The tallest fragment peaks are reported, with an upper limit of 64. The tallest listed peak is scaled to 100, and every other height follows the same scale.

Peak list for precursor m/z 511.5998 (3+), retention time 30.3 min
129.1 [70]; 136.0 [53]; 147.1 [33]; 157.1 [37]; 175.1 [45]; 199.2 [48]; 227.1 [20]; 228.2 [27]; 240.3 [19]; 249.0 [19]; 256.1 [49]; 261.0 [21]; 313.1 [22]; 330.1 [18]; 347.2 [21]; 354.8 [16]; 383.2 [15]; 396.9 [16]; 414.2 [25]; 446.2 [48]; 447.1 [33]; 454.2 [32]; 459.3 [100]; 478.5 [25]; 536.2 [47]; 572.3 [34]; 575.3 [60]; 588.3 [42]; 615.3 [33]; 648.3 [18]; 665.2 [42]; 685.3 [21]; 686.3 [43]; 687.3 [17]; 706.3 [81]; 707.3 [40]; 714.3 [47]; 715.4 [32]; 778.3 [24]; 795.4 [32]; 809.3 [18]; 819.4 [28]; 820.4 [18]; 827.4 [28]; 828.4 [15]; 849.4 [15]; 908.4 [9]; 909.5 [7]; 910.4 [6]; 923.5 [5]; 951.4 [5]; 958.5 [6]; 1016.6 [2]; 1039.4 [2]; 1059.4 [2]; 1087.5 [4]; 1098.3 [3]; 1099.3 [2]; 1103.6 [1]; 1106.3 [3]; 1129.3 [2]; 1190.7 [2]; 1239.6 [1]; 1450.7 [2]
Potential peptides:
  GRDQGTVIMEVTAR, 99%
PTMs: none
Molecular formula: C62H109N21O22S
Calculated monoisotopic mass: 1531.7777 Da
Precursor mass error: -0.1 ppm
Bonds covered: 7 of 13
Measured neutral mass: 1531.778 Da
Order not shown by the fragments: G1-T6, T12-A13
Identified fragments: y1-H2O = 157.1 | y1 = 175.1 | y2-H2O = 228.2 | y3-NH3 = 330.1 | y3 = 347.2 | b8++ = 414.2 | y4 = 446.2 | y5 = 575.3 | b6 = 615.3 | y6 = 706.3 | y6 isotope = 707.3 | b7 = 714.3 | b8-H2O = 809.3 | y7 = 819.4 | y7 isotope = 820.4 | b8 = 827.4 | b8 isotope = 828.4 | b9 = 958.5 | b10 = 1087.5

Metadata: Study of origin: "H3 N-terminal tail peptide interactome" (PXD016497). Sample from Xenopus laevis. Sample details: material: egg extract; extract: biotinylated H3.3 N-terminal tail peptide pull-down, streptavidin beads. Protease for the digest: trypsin. Fragmentation by HCD; spectra measured on Orbitrap Fusion. Expect fragment mass errors of up to 0.5 m/z.